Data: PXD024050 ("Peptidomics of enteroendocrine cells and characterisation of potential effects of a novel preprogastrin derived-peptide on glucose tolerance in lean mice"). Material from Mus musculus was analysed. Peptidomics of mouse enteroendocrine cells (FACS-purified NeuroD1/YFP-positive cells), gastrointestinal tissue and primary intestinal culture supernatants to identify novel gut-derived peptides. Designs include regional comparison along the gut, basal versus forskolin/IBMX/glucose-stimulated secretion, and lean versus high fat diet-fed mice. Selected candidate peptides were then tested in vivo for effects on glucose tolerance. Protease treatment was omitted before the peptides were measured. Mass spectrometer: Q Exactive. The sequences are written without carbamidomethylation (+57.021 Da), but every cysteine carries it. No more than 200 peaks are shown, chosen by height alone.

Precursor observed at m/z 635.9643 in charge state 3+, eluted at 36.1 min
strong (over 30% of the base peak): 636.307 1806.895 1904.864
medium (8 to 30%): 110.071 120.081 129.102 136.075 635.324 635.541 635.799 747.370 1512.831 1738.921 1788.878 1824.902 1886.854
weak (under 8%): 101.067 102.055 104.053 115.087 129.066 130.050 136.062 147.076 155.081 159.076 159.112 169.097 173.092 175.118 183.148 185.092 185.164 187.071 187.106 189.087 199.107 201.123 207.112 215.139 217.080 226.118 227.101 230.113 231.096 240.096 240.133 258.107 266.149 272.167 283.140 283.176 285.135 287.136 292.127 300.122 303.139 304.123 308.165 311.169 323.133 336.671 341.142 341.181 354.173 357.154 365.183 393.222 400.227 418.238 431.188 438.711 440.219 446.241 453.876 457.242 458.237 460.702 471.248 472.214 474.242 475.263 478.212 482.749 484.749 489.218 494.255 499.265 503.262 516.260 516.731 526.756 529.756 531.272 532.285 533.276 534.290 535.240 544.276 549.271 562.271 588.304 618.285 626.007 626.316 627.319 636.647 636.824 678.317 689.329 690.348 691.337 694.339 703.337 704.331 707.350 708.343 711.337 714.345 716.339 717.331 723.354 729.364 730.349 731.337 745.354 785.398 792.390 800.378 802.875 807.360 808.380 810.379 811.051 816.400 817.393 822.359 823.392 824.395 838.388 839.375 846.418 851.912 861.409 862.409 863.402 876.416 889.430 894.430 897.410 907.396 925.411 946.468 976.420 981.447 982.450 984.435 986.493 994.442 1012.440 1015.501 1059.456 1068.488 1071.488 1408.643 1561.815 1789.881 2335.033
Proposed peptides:
- YRQTSAMSSFGGTGGGSVR	99%
Mods: none | Calculated monoisotopic mass: 1904.8799 Da | Precursor mass error: -4.6 ppm | Matched intensity: 17% | Backbone bonds with an ion: 11 of 18 | Order not shown by the fragments: Y1-T4, S5-A6, G12-T13, G16-V18
Annotation:
mz,ion
747.37,y9
120.08,imm F
136.08,imm Y
532.29,y6
175.12,y1
894.43,y10
690.35,y8
707.35,b6
104.05,imm M
838.39,b7
729.36,y9-H2O
994.44,b9-H2O
457.24,y5-H2O
1012.44,b9
618.29,b5-H2O
475.26,y5
907.40,b8-H2O
730.35,y9-NH3
365.18,y9-H2O^2
438.71,y10-H2O^2
549.27,b4
303.14,b2-NH3
689.33,b6-H2O
863.40,y18-NH3^2
876.42,y10-H2O
1068.49,y12
925.41,b8
336.67,y8-H2O^2
418.24,y4
531.27,b4-H2O
354.17,b6^2
400.23,y4-H2O
308.17,y7-H2O^2
458.24,y5-NH3